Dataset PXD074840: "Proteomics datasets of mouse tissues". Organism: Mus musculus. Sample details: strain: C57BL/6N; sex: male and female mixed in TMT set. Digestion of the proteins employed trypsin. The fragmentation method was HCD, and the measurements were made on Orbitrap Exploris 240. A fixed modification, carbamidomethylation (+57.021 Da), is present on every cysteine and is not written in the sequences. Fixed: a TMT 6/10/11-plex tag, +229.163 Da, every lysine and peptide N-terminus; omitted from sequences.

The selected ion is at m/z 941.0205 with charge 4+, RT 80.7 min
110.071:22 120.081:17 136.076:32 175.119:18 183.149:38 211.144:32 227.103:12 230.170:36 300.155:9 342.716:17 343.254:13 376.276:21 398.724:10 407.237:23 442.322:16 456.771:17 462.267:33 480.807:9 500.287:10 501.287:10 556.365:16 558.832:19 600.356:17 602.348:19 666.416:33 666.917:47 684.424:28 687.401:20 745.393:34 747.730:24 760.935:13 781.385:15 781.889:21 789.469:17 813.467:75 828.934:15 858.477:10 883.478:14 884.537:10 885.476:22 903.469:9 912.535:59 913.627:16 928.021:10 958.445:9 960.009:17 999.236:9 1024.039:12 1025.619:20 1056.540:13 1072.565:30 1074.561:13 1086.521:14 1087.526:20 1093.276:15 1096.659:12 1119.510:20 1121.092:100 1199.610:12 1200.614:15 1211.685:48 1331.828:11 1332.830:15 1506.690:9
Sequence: LVNQEVLADPLVPPQLTIKDFYMTDSISR
Posterior probability: 99%
Modified residues: only the fixed ones; Elemental formula: C165[13C]8H280N38[15N]2O50S; Calculated monoisotopic mass: 3760.0527 Da; Intensity explained: 55%; Cleavages seen: 17 of 28; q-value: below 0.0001; Protein: NADH-ubiquinone oxidoreductase 75 kDa subunit, mitochondrial (Ndufs1, Q91VD9); Protein positions: 674-702; Organism: Mus musculus
Identified fragments: 175.119 y1 +R | 462.267 y4 +SIS | 1119.510 y9 | 903.469 y13²⁺ | 960.009 y14²⁺ +L | 1024.039 y15²⁺ +Q | 1072.565 y16²⁺ +P | 1121.092 y17²⁺ +P | 747.730 y17³⁺ | 343.254 b1 +L | 442.322 b2 +V | 556.365 b3 +N | 684.424 b4 +Q | 813.467 b5 +E | 912.535 b6 +V | 1025.619 b7 +L | 1096.659 b8 +A | 1211.685 b9 +D | 666.416 b4-H2O | 884.537 a6 | 183.149 internal PL-CO | 211.144 internal PL | 300.155 internal LAD | 120.081 immonium F | 136.076 immonium Y | 230.170 cleaved tag